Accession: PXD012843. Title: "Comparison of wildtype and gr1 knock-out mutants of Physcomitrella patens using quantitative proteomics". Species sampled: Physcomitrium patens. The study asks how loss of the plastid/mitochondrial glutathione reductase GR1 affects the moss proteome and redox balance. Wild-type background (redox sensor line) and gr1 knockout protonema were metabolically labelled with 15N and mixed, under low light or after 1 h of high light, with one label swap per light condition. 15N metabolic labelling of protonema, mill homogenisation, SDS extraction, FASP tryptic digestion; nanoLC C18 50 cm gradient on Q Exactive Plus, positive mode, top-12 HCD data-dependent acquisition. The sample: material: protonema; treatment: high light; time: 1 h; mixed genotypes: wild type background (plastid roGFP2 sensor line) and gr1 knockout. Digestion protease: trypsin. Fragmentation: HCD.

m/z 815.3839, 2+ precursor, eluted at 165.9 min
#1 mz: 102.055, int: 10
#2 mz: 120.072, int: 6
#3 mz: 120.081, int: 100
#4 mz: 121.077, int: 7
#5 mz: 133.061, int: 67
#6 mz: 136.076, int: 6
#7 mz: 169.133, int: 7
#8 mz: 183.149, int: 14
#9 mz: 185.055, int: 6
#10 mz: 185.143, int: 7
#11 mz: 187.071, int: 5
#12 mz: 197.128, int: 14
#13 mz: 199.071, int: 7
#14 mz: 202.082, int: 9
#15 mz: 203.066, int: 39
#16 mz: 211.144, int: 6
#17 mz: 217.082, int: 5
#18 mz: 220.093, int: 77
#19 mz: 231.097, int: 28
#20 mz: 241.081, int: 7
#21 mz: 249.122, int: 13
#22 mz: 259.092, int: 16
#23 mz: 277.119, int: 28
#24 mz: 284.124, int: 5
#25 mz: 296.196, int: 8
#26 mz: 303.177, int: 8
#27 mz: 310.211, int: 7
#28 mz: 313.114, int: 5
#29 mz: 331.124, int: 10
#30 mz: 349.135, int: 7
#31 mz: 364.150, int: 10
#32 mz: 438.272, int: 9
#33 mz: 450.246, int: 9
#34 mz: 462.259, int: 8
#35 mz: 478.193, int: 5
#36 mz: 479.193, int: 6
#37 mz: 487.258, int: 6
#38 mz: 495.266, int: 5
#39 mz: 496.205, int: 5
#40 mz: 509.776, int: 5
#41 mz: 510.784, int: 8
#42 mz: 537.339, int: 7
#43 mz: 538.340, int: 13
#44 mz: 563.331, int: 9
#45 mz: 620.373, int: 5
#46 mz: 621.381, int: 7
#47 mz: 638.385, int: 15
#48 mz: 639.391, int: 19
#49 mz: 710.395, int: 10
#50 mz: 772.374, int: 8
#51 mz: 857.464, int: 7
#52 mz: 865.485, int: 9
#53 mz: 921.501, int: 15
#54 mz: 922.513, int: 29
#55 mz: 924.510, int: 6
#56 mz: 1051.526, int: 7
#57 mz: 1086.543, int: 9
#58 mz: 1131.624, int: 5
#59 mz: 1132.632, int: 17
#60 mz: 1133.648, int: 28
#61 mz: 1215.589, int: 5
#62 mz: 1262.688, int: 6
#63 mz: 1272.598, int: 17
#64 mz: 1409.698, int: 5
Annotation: 303.177 y3 +GAR, 450.246 y4 +F, 563.331 y5 +L, 710.395 y6 +F, 857.464 y7 +F, 1086.543 y9 +DN, 1215.589 y10 +E, 1272.598 y11 +G, 259.092 b2 +EE, 241.081 b2-H2O, 102.055 a1, 231.097 a2, 120.081 imm(F)
Putative peptide: EEVGEDNFFLFGAR (confidence 99%)
PTMs: none
Formula: C74H104N18O24
Mass error: +3.8 ppm
Intensity explained: 27%
Source protein: Alpha-1,4 glucan phosphorylase (LOC112283656, A0A2K1KH00)
Residues: 854-867
Species: Physcomitrium patens